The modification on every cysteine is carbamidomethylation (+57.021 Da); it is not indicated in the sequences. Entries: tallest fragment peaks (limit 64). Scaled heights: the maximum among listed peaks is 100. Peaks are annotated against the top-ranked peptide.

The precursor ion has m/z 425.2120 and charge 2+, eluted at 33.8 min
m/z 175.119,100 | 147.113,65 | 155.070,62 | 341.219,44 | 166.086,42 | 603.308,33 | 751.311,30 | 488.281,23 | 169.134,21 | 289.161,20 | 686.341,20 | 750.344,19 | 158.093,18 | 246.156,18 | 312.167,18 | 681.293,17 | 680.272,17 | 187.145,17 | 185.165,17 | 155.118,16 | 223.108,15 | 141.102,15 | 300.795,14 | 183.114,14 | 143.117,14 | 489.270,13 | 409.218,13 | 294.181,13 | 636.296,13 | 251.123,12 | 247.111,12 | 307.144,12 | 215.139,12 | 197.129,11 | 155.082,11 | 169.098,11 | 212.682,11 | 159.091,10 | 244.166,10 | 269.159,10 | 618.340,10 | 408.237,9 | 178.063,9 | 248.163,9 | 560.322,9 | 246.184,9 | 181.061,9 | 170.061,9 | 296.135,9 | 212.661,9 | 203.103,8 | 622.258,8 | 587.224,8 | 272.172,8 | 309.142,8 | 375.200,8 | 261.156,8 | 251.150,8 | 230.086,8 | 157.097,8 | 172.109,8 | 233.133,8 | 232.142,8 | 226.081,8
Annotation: y1 +R (175.12); y2 +A (246.16); y3 +E (375.20); y4 +L (488.28); y5 +D (603.31); y6 +M[+15.9949] (750.34); b2 +VM[+15.9949] (247.11); y1-NH3 (158.09); b2-CH4SO (183.11)
Plausible peptides:
- VM[+15.9949]DLEAR: very strong, 99%
Modifications: oxidation on M2
Precursor error: +3.8 ppm
Share of listed intensity explained: 23%
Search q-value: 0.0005
Species: Rattus norvegicus
Measured neutral mass: 848.409 Da

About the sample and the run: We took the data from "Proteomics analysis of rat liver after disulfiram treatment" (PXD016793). The sample comes from Rattus norvegicus. Sample conditions: strain: Sprague-Dawley; material: liver; treatment: none (standard diet alone); dose: 0 mg/kg body weight; medium: standard diet; time: 12 weeks. Cleavage enzyme: trypsin. Instrument: Q Exactive (fragmentation by HCD).